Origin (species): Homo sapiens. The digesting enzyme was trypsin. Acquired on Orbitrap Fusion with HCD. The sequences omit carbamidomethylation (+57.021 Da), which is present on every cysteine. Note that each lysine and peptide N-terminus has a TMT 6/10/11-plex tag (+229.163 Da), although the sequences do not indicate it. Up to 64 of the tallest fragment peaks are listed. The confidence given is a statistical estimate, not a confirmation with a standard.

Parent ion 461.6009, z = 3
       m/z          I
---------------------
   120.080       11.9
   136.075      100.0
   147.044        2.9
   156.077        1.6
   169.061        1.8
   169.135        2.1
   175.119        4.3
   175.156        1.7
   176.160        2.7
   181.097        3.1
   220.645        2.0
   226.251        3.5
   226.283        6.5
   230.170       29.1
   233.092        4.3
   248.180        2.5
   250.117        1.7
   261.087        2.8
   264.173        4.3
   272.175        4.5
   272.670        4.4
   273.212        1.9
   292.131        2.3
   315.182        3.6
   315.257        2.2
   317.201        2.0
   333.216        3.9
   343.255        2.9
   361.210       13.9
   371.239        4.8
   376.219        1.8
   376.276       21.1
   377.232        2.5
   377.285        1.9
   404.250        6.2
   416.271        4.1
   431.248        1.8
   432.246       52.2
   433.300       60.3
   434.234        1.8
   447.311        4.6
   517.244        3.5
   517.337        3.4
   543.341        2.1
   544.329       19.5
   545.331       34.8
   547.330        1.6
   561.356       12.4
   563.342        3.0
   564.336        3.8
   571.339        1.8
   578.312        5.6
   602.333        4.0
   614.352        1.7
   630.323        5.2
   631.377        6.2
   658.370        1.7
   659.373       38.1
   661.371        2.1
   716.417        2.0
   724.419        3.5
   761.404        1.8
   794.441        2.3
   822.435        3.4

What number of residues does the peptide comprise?
Length: 8 residues.

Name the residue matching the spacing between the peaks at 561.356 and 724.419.
Here the gap is 163.063, a match for tyrosine (Y) with its residue mass of 163.063.

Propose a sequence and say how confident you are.
MALNYQGK
Assignment confidence: 0.99

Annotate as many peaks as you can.
376.276 is y1, 433.300 is y2, 561.356 is y3, 724.419 is y4, 361.210 is b1, 432.246 is b2, 545.331 is b3, 659.373 is b4, 822.435 is b5, 416.271 is y2-NH3, 543.341 is y3-H2O, 544.329 is y3-NH3, 272.670 is y3-NH3 2+, 333.216 is a1, 404.250 is a2, 517.337 is a3, 631.377 is a4, 794.441 is a5, 292.131 is internal-YQ, 136.075 is immonium Y, 230.170 is cleaved tag